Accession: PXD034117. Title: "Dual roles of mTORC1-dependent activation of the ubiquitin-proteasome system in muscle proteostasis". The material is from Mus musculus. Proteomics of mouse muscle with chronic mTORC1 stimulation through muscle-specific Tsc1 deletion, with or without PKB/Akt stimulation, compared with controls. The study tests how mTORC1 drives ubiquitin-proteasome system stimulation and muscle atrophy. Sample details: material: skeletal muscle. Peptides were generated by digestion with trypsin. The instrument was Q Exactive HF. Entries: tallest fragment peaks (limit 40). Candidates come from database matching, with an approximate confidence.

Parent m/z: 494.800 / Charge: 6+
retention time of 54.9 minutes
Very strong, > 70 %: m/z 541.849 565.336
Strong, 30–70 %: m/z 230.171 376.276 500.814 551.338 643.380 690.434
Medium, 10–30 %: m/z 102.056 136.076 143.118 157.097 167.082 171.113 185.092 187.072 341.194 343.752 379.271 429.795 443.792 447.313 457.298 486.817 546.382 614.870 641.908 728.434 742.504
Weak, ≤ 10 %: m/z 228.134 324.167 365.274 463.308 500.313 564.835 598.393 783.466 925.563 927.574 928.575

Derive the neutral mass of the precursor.
First m/z − 1.00728, then × 6: 2962.756 Da.

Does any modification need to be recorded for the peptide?
Yes. The peptide carries the following: a TMT 6/10/11-plex tag on the N-terminus, a TMT 6/10/11-plex tag on K2 and a TMT 6/10/11-plex tag on K22.

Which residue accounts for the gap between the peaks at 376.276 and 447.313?
Gap 71.037: alanine (A), residue mass 71.037.

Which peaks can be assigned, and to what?
376.276 [y1], 447.313 [y2], 546.382 [y3], 742.504 [y5], 541.849 [y8^2], 598.393 [y9^2], 641.908 [y10^2], 690.434 [y11^2], 783.466 [y13^2], 343.752 [b2^2], 379.271 [b3^2], 443.792 [b4^2], 500.814 [b5^2], 565.336 [b6^2], 614.870 [b7^2], 643.380 [b8^2], 728.434 [b10^2], 143.118 [GI-28 internal], 157.097 [VG internal], 167.082 [PS-18 internal], 171.113 [GI internal], 185.092 [PS internal], 187.072 [GE internal], 228.134 [GIG internal], 341.194 [PSR internal], 102.056 [immonium E], 230.171 [whole tag]

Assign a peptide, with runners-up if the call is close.
1) [TMT6plex]-VK[TMT6plex]AENEVGIGEPSLPSRPVVAK[TMT6plex] | near certain

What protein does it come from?
Titin (Ttn, A2ASS6), residues 20259 to 20280.